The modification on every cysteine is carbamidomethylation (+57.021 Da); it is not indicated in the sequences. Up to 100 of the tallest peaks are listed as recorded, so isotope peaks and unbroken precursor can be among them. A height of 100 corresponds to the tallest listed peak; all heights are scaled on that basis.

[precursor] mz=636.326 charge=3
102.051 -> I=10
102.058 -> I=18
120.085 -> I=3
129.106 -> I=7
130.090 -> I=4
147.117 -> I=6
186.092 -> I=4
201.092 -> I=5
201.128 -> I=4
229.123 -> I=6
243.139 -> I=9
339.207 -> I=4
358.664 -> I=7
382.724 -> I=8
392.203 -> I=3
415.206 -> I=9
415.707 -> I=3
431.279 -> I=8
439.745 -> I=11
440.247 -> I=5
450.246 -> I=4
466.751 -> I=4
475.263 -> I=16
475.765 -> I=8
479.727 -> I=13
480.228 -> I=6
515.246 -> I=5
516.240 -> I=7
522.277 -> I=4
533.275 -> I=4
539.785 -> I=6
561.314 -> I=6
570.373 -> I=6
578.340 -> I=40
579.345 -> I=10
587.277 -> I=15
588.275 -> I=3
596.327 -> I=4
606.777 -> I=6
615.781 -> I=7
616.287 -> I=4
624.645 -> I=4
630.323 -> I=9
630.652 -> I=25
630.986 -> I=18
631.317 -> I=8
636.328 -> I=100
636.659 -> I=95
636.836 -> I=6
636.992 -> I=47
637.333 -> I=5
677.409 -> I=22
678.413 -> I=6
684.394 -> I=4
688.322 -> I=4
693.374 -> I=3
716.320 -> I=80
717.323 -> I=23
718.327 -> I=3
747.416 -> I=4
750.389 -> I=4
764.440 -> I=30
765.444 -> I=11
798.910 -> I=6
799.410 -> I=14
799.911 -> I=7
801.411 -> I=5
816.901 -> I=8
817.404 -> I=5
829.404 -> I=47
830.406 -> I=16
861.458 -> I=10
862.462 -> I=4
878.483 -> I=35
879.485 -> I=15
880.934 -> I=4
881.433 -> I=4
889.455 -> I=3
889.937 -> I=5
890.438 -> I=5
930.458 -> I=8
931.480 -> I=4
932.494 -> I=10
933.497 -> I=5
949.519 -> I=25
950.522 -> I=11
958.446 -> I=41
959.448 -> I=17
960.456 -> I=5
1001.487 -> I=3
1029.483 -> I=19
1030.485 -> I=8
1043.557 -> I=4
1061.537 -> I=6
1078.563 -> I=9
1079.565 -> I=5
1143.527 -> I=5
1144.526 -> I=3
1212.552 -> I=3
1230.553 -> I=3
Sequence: TREEAELEANSVFRQK
Confidence in the match: very high
Chemical formula: C80H131N25O29; Calculated monoisotopic mass: 1905.9545 Da; Bond coverage: 11 of 15; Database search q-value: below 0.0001; Source protein: UMP-CMP kinase 2, mitochondrial (CMPK2, Q5EBM0); Position in protein: 394-409; Organism: Homo sapiens; Observed mass: 1905.956 Da; Residues whose order the peaks leave open: T1-E4, F13-R14
Ion assignments: 578.340 is y(4), 677.409 is y(5), 339.207 is y(5)(2+), 764.440 is y(6), 382.724 is y(6)(2+), 878.483 is y(7), 439.745 is y(7)(2+), 949.519 is y(8), 475.263 is y(8)(2+), 1078.563 is y(9), 539.785 is y(9)(2+), 596.327 is y(10)(2+), 516.240 is b(4), 587.277 is b(5), 716.320 is b(6), 358.664 is b(6)(2+), 829.404 is b(7), 415.206 is b(7)(2+), 958.446 is b(8), 479.727 is b(8)(2+), 1029.483 is b(9), 515.246 is b(9)(2+), 1143.527 is b(10), 1230.553 is b(11), 615.781 is b(11)(2+), 816.901 is b(14)(2+), 880.934 is b(15)(2+), 561.314 is y(4)-NH3, 747.416 is y(6)-NH3, 861.458 is y(7)-NH3, 932.494 is y(8)-NH3, 466.751 is y(8)-NH3(2+), 1061.537 is y(9)-NH3, 1212.552 is b(11)-H2O, 606.777 is b(11)-H2O(2+), 688.322 is a(6), 801.411 is a(7), 1001.487 is a(9), 630.323 is parent-H2O(3+), 630.652 is parent-NH3(3+), 636.328 is parent(3+), 415.707 is b(7)(2+) 13C, 440.247 is y(7)(2+) 13C, 475.765 is y(8)(2+) 13C, 480.228 is b(8)(2+) 13C, 579.345 is y(4) 13C, 588.275 is b(5) 13C, 616.287 is b(11)(2+) 13C, 630.986 is parent-NH3(3+) 13C, 631.317 is parent-NH3(3+) 13C2, 636.659 is parent(3+) 13C, 636.992 is parent(3+) 13C2, 637.333 is parent(3+) 13C3, 678.413 is y(5) 13C, 717.323 is b(6) 13C, 718.327 is b(6) 13C2, 765.444 is y(6) 13C, 817.404 is b(14)(2+) 13C, 830.406 is b(7) 13C, 862.462 is y(7)-NH3 13C, 879.485 is y(7) 13C, 881.433 is b(15)(2+) 13C, 933.497 is y(8)-NH3 13C, 950.522 is y(8) 13C, 959.448 is b(8) 13C, 960.456 is b(8) 13C2, 1030.485 is b(9) 13C, 1079.565 is y(9) 13C, 1144.526 is b(10) 13C

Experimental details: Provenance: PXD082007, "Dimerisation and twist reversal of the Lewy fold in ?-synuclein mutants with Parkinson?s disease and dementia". This one is from Homo sapiens. Experimental condition: material: brain; extract: sarkosyl-insoluble fraction; clinical group: Parkinson's disease; method: label-free LC-MS/MS, Q Exactive Plus. Enzymatic digestion was performed using trypsin. Ions fragmented via HCD.